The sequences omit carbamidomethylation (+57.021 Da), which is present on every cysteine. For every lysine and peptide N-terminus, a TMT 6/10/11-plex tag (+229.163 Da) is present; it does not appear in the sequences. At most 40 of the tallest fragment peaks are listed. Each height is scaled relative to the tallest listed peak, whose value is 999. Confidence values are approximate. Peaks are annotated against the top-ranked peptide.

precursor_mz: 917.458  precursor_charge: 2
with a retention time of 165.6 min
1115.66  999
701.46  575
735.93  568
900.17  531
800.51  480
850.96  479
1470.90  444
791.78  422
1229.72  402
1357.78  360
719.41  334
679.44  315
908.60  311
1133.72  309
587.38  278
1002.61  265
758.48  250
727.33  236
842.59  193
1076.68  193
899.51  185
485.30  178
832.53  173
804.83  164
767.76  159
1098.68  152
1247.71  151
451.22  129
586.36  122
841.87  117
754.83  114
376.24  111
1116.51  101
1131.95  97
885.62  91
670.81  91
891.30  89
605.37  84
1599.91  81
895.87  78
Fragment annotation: 587.38: b3, 605.37: y5, 701.46: b4, 719.41: y6, 758.48: b5, 832.53: y7, 908.60: prec-H2O 2+, 1002.61: b7, 1076.68: y9, 1098.68: b8-NH3, 1115.66: b8, 1116.51: b8 13C, 1133.72: y10, 1229.72: b9, 1247.71: y11, 1357.78: b10, 1470.90: b11, 1599.91: b12
Best hit: EDLNGPFLNQLETD [99%]
Modified residues: only the fixed ones
Elemental formula: C77[13C]4H125N18[15N]O29
Cleavages seen: 9 of 13
Taxon: Homo sapiens
Cleavage: one end was not made by the enzyme
Order not fixed by the main ion series: E1-L3, P6-F7, T13-D14

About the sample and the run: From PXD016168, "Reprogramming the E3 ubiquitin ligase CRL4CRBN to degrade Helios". The sample originates from Homo sapiens. Conditions of this sample: run type: fraction series; strain: Jurkat; material: cells; health: T-cell acute lymphoblastic leukemia cell line; time: 4 hours; tmt channels: vehicle (DMSO) x3, ALV1 1 µM, ALV2 1 µM; fraction: 17. Enzyme used for proteolysis: trypsin. Acquisition details: instrument Orbitrap Fusion Lumos, fragmentation CID. Fragment tolerance: 0.5 m/z.